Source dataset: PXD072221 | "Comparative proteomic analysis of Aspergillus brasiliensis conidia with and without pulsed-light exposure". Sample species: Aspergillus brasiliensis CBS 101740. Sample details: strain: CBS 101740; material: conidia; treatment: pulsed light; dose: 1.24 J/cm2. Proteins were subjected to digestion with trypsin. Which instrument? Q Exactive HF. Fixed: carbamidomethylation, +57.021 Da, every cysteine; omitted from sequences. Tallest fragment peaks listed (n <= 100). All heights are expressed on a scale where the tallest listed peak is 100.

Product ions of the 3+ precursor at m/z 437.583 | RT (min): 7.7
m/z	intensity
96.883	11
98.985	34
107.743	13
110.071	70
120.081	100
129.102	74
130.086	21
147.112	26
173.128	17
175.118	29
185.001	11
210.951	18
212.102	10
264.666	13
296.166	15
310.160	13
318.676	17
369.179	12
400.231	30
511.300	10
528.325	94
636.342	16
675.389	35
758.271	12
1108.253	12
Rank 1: KQEIHFPQRK
Est. probability: 90%
Competing matches: none in contention
Share of listed intensity explained: 70% | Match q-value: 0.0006 | Taxon: Aspergillus brasiliensis | Neutral mass: 1309.727 Da | Order not fixed by the main ion series: K1-H5, P7-R9
Fragment assignments: 110.071: imm H, 120.081: b2-H2O²⁺, 129.102: y1-H2O, 130.086: y1-NH3, 147.112: y1, 264.666: y4²⁺, 310.160: b5-NH3²⁺, 318.676: b5²⁺, 369.179: b3-NH3, 511.300: y4-NH3, 528.325: y4, 636.342: b5, 675.389: y5